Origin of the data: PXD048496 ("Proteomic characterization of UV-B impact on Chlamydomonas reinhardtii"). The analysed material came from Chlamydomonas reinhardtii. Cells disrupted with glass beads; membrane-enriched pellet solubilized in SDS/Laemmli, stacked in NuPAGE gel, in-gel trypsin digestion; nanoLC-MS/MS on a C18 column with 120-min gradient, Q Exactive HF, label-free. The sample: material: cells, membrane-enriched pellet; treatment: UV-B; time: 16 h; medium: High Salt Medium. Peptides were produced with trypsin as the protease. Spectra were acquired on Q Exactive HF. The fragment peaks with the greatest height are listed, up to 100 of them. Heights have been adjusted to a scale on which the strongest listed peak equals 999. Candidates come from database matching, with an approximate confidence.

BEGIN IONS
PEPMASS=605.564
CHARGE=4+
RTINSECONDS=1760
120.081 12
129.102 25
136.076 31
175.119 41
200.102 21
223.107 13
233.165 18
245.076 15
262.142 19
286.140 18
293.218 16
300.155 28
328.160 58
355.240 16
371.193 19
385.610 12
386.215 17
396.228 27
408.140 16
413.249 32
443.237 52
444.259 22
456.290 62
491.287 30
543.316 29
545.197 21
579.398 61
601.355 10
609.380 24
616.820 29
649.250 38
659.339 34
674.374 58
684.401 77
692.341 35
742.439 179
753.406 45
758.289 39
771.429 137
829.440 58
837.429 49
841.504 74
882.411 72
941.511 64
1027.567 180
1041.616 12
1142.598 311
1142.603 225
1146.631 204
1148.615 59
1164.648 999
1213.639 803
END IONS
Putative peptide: RVVTIDSYEDVPENDEVALKK
Confidence in the match: 90%
Mods: none
Formula: C105H171N27O38
Monoisotopic mass: 2418.2278 Da
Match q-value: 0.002
From protein: Uncharacterized protein (CHLRE_09g407700v5, A0A2K3DFE4)
Location: 238-258
Organism: Chlamydomonas reinhardtii
Peak identities: y10 = 1142.603 | b7 = 771.429 | b6 = 684.401 | b4 = 456.290 | b7-H2O = 753.406 | imm. Y = 136.076 | y1-H2O = 129.102 | b7²⁺ = 386.215 | b3 = 355.240 | b2-NH3²⁺ = 120.081